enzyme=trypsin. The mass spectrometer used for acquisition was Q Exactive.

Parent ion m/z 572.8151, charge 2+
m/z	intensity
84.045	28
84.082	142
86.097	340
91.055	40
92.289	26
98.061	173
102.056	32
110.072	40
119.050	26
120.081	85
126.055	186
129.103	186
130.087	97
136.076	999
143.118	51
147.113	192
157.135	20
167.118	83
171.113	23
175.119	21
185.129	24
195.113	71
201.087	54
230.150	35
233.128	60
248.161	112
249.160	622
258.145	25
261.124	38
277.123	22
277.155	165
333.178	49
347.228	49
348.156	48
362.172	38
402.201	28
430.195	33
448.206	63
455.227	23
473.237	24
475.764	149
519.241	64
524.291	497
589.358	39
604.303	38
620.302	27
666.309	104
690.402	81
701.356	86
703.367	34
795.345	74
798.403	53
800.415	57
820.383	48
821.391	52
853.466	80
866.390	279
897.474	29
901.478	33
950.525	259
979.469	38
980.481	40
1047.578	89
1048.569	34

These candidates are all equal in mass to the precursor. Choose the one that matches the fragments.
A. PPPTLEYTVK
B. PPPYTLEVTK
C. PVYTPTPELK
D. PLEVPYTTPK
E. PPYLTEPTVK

PPPYTLEVTK, labeled B.

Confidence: 99%
Fragment assignments: immonium E-H2O = 84.045; immonium K-NH3 = 84.082; immonium L/I = 86.097; immonium E = 102.056; y1-H2O = 129.103; y1-NH3 = 130.087; immonium Y = 136.076; y1 = 147.113; a2 = 167.118; b2 = 195.113; y2-H2O = 230.150; PY-CO internal = 233.128; y2 = 248.161; PY internal = 261.124; y3 = 347.228; PYT internal = 362.172; b4 = 455.227; y8++ = 475.764; y9++ = 524.291; y5 = 589.358; PYTLE internal = 604.303; y6 = 690.402; PPYTLE internal = 701.356; PYTLEV internal = 703.367; b7 = 798.403; y7 = 853.466; b8 = 897.474; y8 = 950.525; y9 = 1047.578